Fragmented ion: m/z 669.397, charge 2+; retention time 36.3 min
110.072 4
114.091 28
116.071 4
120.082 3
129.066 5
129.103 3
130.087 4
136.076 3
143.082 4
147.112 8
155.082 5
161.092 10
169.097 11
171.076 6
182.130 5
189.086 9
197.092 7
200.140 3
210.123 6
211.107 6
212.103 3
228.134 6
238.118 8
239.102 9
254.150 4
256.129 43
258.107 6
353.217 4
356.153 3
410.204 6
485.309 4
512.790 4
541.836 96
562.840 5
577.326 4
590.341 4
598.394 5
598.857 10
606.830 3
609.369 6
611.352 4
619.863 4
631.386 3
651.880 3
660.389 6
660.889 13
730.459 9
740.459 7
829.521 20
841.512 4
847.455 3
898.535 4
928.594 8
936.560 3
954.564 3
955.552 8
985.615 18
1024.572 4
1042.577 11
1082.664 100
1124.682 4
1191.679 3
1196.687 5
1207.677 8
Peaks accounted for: y1 147.11, y5 631.39, y6 730.46, y7 829.52, y8 928.59, y9 985.62, y10 1082.66, y10^2+ 541.84, y11^2+ 598.86, b2 256.13, b4 410.20, b11 1191.68, y1-18 129.10, y1-17 130.09, b2-18 238.12, b2-17 239.10, a1 114.09, a2 228.13, precursor-18^2+ 660.39, precursor-17^2+ 660.89, internal PG 155.08, internal NP 212.10, internal PGV 254.15, internal PGVV 353.22
Likeliest peptide: [Acetyl]-VNPGVVVRISQK
Confidence in the match: 99%
Also possible: none
Explained intensity: 67%
Protein: Bactericidal permeability-increasing protein (BPI, P17213)
Protein's organism: Homo sapiens
Order taken from the database: R8-Q11

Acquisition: Organism(s): Homo sapiens. The peptide ions were fragmented by HCD.